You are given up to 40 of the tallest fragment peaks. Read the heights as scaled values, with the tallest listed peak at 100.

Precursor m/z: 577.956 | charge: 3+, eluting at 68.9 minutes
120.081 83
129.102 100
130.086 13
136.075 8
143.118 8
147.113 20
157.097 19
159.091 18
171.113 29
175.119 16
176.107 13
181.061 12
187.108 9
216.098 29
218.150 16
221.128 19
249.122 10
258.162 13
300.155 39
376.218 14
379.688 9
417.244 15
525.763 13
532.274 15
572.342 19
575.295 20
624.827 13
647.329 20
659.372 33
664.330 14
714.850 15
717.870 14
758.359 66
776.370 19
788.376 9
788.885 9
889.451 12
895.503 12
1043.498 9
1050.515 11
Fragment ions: 147.113 -> y1 +K; 218.150 -> y2 +A; 376.218 -> y4 +SA; 572.342 -> y6 +PV; 659.372 -> y7 +S; 895.503 -> y9 +HV; 664.330 -> y13 2+; 714.850 -> y14 2+ +T; 788.376 -> y15 2+ +F; 157.097 -> b2 +GV; 130.086 -> y1-NH3; 129.102 -> a2; 187.108 -> int VS; 221.128 -> int FT-CO; 249.122 -> int FT; 120.081 -> immonium F
Shortlist: {"GVFTSESEHVSPVSAAK": "high"}
Modifications: none | Chemical formula: C75H118N20O27 | Theoretical neutral mass: 1730.8475 Da | Matched intensity: 49% | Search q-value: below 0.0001 | Neutral mass: 1730.846 Da

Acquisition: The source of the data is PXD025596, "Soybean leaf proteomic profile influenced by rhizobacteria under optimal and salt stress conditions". Sample source (organism): Glycine max. Leaf protein extracted with a plant total protein kit after methanol/acetone washes, tryptic digestion, shotgun LC-MS/MS on Orbitrap, Mascot search against soybean RefSeq. The peptides result from digestion with trypsin. Recorded on Q Exactive HF.